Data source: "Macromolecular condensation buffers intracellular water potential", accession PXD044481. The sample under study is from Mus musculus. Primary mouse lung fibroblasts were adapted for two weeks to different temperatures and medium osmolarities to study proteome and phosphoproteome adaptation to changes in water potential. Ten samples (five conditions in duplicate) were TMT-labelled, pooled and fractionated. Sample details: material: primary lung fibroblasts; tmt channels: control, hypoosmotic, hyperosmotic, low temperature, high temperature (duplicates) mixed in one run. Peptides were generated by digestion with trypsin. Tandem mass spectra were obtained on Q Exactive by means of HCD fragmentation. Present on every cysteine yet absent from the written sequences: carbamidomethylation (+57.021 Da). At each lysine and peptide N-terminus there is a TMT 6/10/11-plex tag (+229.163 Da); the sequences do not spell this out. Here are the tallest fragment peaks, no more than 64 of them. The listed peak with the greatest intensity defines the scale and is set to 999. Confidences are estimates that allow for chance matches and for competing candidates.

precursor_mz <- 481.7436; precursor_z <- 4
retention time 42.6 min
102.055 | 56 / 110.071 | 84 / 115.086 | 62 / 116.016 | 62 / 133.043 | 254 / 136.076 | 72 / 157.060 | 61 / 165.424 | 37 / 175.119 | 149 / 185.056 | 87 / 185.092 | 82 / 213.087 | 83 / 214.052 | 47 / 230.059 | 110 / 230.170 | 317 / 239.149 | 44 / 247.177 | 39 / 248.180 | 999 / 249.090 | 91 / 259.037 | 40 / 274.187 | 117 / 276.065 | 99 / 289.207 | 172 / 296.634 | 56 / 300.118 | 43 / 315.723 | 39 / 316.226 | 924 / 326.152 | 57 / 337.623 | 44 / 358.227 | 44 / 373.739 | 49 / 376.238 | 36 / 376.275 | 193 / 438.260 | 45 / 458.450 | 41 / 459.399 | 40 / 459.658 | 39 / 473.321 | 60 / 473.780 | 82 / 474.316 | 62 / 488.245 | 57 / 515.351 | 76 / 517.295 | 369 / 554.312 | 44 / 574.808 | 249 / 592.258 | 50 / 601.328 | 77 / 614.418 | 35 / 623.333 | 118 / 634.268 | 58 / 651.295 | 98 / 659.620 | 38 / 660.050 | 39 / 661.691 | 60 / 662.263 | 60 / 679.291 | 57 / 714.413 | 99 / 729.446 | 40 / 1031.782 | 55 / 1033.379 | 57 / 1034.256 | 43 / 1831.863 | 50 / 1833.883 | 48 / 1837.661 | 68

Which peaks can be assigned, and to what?
376.275 is y1 +K, 316.226 is y3 2+ +VR, 373.739 is y4 2+ +D, 438.260 is y5 2+ +E, 473.780 is y6 2+ +A, 517.295 is y7 2+ +S, 574.808 is y8 2+ +D, 623.333 is y9 2+ +P, 592.258 is b3 +CDS, 679.291 is b4 +S, 515.351 is y2-NH3, 614.418 is y3-NH3, 729.446 is y4-NH3, 651.295 is a4, 300.118 is int SPD, 102.055 is immonium E, 133.043 is immonium C(cam), 230.170 is intact tag

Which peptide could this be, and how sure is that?
CDSSPDSAEDVRK 0.99

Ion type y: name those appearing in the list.
y1, y3, y4, y5, y6, y7, y8 and y9.

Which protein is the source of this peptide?
Alpha-2-HS-glycoprotein (AHSG, P12763, Bos taurus), residues 132 to 144.

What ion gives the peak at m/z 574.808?
m/z 574.808 represents y8 2+, namely the last 8 residues (DSAEDVRK), charge 2+.

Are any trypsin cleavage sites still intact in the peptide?
Total missed: 1 (after R12).